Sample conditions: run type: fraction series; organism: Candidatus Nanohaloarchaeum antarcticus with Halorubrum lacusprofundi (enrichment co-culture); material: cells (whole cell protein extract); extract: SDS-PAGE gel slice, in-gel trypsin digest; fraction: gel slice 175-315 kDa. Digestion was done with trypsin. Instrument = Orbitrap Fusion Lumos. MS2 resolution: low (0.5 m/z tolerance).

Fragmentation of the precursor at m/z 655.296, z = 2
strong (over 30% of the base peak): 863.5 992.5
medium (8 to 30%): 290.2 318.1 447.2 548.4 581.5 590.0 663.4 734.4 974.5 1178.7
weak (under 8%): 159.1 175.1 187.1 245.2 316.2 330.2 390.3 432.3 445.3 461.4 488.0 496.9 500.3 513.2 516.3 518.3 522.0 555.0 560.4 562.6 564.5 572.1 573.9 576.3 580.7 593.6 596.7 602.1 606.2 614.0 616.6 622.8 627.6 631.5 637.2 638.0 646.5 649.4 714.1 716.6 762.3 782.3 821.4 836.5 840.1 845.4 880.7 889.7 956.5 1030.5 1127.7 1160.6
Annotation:
immonium W: 159.1
y1: 175.1
a2: 290.2
b2: 318.1
y3: 390.3
b3: 447.2
y4: 461.4
y9-H2O(2+): 488.0
y9(2+): 496.9
y5: 548.4
b4: 576.3
y10(2+): 590.0
y6: 663.4
y7: 734.4
b6: 762.3
y8-H2O: 845.4
y8: 863.5
y9-H2O: 974.5
y9: 992.5
y10: 1178.7
Leading candidate: MWEEADSASKR
Chance of being right: 99%
Other candidates: none
Elemental formula: C54H84N16O20S
Monoisotopic mass: 1308.5769 Da
Intensity explained: 78%
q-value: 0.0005